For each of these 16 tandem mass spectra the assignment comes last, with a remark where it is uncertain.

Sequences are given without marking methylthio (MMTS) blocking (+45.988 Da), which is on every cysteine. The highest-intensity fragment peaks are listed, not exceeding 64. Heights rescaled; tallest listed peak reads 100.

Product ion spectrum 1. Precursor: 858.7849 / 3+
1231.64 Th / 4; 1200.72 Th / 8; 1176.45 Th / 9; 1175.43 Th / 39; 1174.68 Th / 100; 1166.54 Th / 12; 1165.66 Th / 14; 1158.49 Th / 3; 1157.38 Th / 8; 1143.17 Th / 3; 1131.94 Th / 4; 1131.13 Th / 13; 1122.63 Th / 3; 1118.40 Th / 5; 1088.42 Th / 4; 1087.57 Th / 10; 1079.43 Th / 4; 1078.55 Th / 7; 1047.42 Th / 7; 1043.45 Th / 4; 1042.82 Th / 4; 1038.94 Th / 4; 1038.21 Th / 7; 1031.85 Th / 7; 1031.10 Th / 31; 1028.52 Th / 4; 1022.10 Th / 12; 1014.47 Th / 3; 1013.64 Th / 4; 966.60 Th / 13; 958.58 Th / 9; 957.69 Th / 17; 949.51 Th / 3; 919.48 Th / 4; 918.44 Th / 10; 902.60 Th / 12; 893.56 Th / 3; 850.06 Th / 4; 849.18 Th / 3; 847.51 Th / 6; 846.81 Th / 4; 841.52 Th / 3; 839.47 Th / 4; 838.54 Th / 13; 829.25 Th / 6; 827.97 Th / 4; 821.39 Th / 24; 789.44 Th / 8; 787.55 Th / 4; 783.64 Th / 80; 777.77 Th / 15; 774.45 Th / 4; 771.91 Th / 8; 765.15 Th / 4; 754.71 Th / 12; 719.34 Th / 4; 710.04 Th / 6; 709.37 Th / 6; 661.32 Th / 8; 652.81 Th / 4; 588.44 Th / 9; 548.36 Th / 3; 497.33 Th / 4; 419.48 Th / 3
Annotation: no ion series assigned
Proposed sequence: no peptide assigned

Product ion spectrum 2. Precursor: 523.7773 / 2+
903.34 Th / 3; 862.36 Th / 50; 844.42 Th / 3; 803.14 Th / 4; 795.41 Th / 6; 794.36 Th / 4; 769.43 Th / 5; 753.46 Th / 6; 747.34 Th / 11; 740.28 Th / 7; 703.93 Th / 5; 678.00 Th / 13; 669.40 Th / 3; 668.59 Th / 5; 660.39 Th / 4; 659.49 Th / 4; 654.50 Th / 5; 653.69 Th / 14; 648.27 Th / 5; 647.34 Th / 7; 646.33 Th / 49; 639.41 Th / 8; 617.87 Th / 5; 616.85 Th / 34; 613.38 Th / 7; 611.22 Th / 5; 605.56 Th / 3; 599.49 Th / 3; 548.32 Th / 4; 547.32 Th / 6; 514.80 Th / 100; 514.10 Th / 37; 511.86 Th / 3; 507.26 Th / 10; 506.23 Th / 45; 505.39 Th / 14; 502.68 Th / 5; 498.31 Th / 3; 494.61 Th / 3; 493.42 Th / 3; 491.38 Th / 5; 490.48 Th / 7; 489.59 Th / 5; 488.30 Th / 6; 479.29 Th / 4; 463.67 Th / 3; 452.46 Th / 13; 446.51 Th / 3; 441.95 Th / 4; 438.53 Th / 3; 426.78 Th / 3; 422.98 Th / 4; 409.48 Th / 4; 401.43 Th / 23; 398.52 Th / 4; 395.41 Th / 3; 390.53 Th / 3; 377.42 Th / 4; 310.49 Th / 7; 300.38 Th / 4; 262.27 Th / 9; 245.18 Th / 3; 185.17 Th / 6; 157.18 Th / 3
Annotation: 514.80 precursor-H2O^2, 862.36 y8, 646.33 y6, 747.34 y7, 647.34 y6 iso1, 185.17 b2, 498.31 b5
Proposed sequence: AIDTPTSSVR
Estimated confidence: 90%
Bonds covered: 4 of 9
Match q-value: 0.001
Source protein: Pupal cuticle protein C1B (BEMITA_LOCUS3496, A0A9P0A225)
Taxon: Bemisia tabaci
Order taken from the database: A1-I2, T6-R10

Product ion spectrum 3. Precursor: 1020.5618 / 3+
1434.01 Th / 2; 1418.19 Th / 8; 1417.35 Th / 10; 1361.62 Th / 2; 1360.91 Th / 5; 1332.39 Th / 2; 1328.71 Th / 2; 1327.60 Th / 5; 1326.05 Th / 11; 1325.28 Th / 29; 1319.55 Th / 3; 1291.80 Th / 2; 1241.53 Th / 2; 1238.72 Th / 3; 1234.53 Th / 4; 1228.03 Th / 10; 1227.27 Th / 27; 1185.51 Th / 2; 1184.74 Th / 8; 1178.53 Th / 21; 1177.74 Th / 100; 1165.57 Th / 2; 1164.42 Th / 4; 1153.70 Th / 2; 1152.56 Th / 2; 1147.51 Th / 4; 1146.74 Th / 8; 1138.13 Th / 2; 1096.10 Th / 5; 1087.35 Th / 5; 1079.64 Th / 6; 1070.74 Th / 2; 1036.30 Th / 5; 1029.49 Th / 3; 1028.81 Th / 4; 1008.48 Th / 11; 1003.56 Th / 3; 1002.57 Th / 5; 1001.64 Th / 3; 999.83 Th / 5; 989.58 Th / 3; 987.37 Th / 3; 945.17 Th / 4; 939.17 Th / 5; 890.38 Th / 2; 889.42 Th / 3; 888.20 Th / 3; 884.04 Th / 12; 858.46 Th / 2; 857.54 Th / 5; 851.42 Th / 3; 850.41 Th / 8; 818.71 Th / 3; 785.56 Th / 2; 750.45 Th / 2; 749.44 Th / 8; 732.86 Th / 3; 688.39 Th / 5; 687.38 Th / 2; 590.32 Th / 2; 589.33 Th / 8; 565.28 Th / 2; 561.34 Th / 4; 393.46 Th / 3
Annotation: no ion series assigned
Proposed sequence: no peptide assigned

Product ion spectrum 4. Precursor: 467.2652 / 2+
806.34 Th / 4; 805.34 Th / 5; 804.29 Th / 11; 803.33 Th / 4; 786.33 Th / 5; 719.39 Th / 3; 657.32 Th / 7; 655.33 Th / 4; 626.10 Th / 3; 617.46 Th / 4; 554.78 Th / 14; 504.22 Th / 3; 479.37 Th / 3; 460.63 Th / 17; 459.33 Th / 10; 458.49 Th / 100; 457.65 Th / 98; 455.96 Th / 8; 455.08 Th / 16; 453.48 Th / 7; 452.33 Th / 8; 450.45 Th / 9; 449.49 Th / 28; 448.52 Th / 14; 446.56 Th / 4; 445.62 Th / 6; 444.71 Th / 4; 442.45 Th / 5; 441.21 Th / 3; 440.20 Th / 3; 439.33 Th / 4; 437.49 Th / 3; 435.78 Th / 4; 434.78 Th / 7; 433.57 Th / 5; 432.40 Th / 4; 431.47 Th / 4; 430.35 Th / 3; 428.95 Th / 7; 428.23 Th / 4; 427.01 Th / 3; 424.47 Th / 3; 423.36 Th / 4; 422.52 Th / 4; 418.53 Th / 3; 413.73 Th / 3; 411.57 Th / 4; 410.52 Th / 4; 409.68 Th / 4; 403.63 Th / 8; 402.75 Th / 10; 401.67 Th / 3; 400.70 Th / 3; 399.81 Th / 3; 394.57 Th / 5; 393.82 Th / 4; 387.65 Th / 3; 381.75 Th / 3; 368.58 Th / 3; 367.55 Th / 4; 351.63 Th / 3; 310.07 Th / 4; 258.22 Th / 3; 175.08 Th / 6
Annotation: no ion series assigned
Proposed sequence: no confident match

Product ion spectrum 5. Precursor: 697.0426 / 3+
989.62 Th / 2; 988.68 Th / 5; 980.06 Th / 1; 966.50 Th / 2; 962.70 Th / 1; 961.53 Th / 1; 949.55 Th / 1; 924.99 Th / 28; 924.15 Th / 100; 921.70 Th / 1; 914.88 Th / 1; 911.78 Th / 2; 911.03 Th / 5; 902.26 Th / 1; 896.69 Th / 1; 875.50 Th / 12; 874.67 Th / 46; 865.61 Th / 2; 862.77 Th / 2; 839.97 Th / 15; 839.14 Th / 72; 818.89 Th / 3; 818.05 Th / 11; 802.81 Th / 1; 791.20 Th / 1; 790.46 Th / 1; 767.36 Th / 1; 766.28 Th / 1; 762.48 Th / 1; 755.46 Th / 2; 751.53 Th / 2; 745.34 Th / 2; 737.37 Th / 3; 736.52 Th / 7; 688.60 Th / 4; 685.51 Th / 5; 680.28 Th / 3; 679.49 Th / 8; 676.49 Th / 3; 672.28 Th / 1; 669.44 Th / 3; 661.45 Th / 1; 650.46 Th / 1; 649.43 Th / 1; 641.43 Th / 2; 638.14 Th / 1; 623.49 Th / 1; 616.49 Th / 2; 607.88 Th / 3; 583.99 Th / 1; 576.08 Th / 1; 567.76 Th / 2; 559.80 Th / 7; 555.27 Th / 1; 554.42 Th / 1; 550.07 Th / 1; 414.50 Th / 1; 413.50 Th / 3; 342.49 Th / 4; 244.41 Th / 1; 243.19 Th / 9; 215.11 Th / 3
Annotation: 924.15 y17^2, 839.14 y15^2, 874.67 y16^2, 243.19 b2, 679.49 b7-NH3, 988.68 y18^2, 342.49 b3, 688.60 y12-H2O^2, 413.50 b4
Proposed sequence: LEVAPADQTDKGIYQLTVK
Estimated confidence: 90%
Bonds covered: 4 of 18
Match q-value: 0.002
Source protein: non-specific serine/threonine protein kinase (BEMITA_LOCUS13833, A0A9P0AP93)
Taxon: Bemisia tabaci
Order taken from the database: P5-K19

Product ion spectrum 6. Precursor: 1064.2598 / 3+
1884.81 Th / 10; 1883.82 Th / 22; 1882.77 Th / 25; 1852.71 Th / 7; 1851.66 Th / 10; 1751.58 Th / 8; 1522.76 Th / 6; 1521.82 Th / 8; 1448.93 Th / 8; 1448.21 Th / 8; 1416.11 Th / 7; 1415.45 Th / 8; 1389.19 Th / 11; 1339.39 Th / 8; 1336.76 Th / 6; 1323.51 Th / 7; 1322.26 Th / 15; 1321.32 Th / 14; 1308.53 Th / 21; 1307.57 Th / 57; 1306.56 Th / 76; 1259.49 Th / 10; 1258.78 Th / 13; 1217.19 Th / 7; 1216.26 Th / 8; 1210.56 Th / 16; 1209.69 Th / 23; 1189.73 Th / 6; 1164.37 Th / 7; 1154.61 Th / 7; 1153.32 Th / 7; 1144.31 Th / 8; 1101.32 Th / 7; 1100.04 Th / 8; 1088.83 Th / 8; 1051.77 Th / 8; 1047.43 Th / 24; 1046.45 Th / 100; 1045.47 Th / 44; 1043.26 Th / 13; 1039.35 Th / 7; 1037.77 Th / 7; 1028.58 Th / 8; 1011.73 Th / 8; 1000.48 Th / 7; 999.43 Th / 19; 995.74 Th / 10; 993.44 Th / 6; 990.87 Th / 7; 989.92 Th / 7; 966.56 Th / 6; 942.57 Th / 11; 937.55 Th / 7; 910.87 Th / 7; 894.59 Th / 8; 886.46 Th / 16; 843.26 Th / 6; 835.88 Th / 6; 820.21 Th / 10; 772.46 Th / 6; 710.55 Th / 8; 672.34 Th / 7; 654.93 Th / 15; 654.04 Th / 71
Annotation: 1045.47 b21^2 or y29^3, 894.59 b18^2, 672.34 b7, 937.55 b10-H2O
Proposed sequence: GSISILTVIALAVAVDYTVAMQGSERRTLR
Estimated confidence: 50%

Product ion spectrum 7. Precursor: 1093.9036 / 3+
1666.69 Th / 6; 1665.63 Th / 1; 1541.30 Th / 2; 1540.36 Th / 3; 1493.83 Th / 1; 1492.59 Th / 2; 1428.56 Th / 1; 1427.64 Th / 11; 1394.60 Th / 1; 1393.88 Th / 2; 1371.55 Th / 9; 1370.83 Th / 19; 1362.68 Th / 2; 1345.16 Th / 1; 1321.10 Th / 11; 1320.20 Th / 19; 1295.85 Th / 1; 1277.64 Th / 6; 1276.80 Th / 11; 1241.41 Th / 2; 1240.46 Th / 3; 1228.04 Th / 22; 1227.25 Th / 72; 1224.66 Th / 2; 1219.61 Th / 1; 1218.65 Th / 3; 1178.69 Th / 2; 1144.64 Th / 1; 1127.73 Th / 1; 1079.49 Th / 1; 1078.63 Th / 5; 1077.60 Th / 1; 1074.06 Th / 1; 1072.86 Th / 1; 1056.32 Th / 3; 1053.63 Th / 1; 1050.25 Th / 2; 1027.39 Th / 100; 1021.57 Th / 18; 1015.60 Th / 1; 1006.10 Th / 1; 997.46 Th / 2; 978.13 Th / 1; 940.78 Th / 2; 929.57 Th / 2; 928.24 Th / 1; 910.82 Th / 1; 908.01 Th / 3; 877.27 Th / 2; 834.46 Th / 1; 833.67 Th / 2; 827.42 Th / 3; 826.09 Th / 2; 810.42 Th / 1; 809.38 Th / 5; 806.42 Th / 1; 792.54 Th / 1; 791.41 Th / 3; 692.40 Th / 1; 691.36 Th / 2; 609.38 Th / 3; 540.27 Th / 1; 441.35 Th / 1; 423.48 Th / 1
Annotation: no ion series assigned
Proposed sequence: not identified

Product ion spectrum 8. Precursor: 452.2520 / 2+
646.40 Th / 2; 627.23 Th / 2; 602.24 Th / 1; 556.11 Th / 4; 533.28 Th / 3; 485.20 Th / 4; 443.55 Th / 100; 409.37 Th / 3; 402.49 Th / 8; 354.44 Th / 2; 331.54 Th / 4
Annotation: 443.55 precursor-H2O^2, 402.49 y4, 485.20 b4-NH3, 331.54 y3, 533.28 y5, 354.44 b3-NH3
Proposed sequence: QELMAALK
Estimated confidence: 98%
Bonds covered: 3 of 7
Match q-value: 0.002
Source protein: Oligomycin sensitivity conferral protein (BEMITA_LOCUS4477, A0A9P0A8A5)
Taxon: Bemisia tabaci
Order taken from the database: Q1-L3, A6-K8

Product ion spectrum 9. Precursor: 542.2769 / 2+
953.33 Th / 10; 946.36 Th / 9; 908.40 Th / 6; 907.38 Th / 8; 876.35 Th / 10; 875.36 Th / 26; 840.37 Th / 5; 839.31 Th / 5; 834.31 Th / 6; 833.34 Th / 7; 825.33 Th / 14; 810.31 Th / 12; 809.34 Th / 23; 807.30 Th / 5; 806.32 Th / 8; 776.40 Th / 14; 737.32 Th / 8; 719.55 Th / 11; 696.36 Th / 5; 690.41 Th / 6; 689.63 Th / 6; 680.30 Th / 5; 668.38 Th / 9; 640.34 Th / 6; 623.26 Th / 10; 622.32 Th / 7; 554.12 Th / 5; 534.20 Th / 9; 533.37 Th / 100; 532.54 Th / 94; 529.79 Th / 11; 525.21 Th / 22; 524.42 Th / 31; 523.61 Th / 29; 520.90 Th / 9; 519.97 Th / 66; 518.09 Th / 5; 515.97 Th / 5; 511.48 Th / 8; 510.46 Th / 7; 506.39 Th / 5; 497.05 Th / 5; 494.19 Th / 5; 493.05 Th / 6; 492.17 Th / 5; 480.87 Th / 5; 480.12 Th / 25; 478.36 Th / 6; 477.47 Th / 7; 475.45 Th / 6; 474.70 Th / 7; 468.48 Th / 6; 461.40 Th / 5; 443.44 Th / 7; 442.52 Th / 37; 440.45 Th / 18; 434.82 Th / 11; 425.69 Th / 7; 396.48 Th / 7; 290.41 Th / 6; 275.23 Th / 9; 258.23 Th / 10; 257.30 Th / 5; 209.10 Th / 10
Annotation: 533.37 precursor-H2O^2, 875.36 y8, 809.34 b8, 776.40 y7, 810.31 b8 iso1, 209.10 b2, 876.35 y8 iso1, 623.26 b6, 946.36 y9, 275.23 y2, 494.19 b5
Proposed sequence: HAVSVEADQK
Estimated confidence: 95%
Bonds covered: 6 of 9
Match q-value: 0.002
Source protein: BLOC-1-related complex subunit 5 (BEMITA_LOCUS13625, A0A9P0AIP1)
Taxon: Bemisia tabaci
Order taken from the database: S4-V5, A7-D8, Q9-K10

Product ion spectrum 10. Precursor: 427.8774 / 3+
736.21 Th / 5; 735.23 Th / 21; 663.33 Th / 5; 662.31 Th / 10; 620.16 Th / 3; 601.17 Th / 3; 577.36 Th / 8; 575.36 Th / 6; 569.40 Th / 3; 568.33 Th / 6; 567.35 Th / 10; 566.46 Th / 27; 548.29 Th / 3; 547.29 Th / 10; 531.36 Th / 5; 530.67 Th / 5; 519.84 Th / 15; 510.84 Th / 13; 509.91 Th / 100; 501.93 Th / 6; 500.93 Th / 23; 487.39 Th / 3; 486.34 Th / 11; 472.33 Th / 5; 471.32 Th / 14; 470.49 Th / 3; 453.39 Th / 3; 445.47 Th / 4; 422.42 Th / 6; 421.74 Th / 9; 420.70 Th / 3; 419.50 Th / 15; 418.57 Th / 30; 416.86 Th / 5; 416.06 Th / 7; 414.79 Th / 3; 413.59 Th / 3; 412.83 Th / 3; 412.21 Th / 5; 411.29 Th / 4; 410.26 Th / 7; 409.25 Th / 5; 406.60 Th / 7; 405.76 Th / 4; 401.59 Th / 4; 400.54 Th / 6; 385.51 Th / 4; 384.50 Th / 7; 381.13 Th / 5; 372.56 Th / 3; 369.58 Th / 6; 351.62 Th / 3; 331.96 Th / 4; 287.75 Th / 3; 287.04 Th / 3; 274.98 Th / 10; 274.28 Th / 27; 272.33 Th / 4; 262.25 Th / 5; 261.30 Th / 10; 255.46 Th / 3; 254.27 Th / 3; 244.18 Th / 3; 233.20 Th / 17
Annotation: 274.28 y4^2, 735.23 b6, 519.84 b8^2, 471.32 b4, 662.31 y5, 547.29 y4, 736.21 b6 iso1, 472.33 b4 iso1, 663.33 y5 iso1, 620.16 b5, 244.18 y2, 548.29 y4 iso1
Proposed sequence: RINSCDFRPK
Estimated confidence: 90%
Bonds covered: 4 of 9
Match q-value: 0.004
Source protein: Actin-interacting protein 1 (BEMITA_LOCUS7366, A0A9P0ABW5)
Taxon: Bemisia tabaci
Order taken from the database: R1-S4, F7-R8, P9-K10

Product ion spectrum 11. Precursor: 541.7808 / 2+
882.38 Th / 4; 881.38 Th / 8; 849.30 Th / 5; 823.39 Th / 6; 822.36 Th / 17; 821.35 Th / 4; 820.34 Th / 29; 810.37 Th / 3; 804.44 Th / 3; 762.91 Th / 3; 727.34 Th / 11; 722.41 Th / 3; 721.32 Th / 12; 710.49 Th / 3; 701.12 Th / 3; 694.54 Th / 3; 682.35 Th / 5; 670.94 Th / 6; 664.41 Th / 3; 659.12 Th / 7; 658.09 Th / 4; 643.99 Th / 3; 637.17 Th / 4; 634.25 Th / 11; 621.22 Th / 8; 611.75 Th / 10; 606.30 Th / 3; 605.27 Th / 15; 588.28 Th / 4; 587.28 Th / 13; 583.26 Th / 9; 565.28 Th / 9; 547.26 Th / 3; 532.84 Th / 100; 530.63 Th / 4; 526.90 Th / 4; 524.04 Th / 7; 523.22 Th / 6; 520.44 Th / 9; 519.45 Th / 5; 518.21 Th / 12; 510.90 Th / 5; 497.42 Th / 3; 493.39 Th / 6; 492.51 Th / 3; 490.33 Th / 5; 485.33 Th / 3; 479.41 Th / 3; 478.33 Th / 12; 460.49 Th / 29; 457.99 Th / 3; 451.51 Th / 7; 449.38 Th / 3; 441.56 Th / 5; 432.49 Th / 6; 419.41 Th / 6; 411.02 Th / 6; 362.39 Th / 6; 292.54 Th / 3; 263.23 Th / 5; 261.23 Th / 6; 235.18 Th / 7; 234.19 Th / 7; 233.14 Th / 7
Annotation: no ion series assigned
Proposed sequence: unidentified

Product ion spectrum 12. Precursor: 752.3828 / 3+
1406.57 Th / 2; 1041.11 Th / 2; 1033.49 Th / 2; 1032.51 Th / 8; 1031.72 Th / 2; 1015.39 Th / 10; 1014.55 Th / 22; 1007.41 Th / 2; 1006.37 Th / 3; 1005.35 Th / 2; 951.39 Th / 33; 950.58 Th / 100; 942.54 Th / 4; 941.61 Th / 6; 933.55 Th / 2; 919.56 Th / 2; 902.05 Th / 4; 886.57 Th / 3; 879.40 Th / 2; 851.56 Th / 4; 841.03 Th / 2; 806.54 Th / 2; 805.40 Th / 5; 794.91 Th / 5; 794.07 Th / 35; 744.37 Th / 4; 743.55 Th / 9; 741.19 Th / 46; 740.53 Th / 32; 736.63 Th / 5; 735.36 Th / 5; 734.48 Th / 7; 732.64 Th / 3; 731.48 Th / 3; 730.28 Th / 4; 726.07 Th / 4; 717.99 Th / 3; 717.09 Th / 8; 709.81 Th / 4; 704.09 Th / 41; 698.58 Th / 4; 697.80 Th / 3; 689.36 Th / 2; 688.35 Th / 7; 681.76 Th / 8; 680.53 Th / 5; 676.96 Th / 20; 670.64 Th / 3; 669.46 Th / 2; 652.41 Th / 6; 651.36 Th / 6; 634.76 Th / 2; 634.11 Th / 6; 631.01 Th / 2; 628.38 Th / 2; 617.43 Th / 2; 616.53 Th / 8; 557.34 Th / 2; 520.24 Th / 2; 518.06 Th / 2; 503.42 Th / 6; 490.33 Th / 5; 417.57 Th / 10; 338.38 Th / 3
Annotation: 950.58 y16^2, 794.07 y13^2, 1014.55 y17^2, 676.96 y17^3, 417.57 b11^3 or y6^2, 1032.51 b18-NH3^2 or b18-H2O^2, 616.53 y10^2, 652.41 b6-NH3, 503.42 y8^2, 680.53 y11^2, 902.05 y15^2, 851.56 y14^2, 557.34 y4, 879.40 b8-NH3, 1041.11 b18^2
Proposed sequence: QVKPTDNLKPEGDFERPER
Estimated confidence: 99%
Bonds covered: 10 of 18
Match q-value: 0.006
Order taken from the database: Q1-V2, N7-L8, P10-E11, G12-E15, R16-E18

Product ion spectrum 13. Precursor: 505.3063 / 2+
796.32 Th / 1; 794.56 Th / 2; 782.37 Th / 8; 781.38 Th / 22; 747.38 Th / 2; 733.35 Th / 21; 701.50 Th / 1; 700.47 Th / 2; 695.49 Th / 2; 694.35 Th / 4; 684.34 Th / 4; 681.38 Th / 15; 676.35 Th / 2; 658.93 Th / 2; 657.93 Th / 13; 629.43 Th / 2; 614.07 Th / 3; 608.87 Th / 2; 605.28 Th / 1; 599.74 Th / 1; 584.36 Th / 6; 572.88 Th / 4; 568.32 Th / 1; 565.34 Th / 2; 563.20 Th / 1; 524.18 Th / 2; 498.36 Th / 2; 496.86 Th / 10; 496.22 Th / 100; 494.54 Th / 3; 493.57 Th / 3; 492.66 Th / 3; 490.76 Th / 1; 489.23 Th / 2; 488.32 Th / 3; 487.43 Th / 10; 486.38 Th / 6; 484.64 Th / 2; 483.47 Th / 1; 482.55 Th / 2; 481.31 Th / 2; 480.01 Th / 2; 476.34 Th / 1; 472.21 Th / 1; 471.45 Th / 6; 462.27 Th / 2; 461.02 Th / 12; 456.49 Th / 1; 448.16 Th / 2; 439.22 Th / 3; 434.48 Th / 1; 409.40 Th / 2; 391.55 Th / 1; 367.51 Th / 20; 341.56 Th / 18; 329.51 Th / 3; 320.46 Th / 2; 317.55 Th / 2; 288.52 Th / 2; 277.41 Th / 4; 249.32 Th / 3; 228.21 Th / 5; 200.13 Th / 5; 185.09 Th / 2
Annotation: 496.22 precursor-H2O^2, 341.56 y7^2, 681.38 y7, 487.43 y5, 584.36 y6, 228.21 y2-H2O, 488.32 y5 iso1, 676.35 b7-NH3, 794.56 y8
Proposed sequence: QSLPPGLAVK
Estimated confidence: 55%

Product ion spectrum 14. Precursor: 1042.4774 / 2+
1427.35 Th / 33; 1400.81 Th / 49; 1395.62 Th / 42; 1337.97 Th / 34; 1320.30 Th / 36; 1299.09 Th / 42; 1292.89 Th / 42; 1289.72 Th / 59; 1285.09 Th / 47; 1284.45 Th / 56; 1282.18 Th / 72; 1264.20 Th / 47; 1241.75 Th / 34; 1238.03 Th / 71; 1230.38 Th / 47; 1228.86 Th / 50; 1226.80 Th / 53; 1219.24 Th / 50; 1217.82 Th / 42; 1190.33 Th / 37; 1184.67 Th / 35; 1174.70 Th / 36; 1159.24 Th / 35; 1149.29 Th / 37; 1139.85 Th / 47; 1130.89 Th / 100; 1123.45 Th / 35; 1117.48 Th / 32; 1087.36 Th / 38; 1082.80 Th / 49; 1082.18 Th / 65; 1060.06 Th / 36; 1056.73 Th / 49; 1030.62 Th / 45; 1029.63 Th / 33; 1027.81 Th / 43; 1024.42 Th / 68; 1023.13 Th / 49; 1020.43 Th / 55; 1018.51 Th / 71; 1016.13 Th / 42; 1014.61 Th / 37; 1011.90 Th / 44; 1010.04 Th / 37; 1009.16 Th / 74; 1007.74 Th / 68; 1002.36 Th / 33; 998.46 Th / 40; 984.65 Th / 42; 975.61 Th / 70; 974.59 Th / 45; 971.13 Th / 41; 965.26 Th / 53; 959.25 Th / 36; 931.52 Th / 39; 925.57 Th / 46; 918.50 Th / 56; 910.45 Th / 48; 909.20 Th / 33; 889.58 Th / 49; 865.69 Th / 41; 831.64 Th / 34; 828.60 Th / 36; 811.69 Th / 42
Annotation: no ion series assigned
Proposed sequence: not identified

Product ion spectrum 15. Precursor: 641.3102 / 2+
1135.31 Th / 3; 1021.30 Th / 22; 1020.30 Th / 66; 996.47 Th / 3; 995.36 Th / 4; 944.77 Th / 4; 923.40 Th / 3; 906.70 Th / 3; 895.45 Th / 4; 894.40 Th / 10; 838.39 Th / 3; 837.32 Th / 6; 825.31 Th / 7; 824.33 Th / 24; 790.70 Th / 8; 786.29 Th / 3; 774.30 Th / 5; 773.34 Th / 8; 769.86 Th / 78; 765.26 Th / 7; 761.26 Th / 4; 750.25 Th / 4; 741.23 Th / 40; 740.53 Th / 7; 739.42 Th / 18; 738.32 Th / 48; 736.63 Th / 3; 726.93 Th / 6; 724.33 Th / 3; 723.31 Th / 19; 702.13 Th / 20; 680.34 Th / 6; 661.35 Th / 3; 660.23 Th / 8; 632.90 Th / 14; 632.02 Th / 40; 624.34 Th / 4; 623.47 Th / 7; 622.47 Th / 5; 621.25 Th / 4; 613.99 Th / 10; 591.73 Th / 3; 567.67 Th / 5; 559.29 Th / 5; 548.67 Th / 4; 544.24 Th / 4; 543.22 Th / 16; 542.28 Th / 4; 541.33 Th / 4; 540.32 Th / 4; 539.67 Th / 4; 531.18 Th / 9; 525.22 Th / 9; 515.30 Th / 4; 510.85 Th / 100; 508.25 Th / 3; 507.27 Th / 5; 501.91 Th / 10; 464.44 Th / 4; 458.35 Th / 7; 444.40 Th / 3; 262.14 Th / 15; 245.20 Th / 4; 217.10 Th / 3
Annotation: 510.85 y10^2, 1020.30 y10, 632.02 precursor-H2O^2, 824.33 y8, 1021.30 y10 iso1, 723.31 y7, 262.14 b2, 501.91 y10-H2O^2, 531.18 a5, 458.35 b4, 825.31 y8 iso1, 559.29 b5, 245.20 b2-NH3, 542.28 b5-NH3, 724.33 y7 iso1, 923.40 y9
Proposed sequence: FNPVTGSDSMVK
Estimated confidence: 95%
Bonds covered: 4 of 11
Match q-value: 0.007
Source protein: Nuclear pore complex protein Nup98-Nup96 (BEMITA_LOCUS4646, A0A9P0F2D6)
Taxon: Bemisia tabaci
Order taken from the database: F1-N2, G6-K12

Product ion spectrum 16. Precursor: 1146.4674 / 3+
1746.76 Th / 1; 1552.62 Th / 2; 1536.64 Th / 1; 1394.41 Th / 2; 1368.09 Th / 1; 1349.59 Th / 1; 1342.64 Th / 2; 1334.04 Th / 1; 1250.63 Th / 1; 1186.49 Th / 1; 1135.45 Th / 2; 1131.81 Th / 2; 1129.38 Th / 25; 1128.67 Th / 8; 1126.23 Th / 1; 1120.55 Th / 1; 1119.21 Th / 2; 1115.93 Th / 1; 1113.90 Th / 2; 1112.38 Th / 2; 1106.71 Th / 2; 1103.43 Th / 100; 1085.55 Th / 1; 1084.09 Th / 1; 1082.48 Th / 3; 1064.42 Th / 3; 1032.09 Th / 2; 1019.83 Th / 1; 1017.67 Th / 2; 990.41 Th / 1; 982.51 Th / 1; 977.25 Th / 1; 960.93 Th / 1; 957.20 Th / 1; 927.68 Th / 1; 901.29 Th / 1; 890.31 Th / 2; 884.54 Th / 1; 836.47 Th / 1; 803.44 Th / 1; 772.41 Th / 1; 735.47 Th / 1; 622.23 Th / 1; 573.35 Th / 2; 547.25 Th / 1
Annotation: no ion series assigned
Proposed sequence: not identified

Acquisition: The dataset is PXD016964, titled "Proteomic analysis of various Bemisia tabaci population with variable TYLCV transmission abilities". The sample was obtained from Bemisia tabaci. Digest: trypsin. The instrument in this experiment was LTQ Orbitrap Velos. Expect fragment mass errors of up to 0.5 m/z.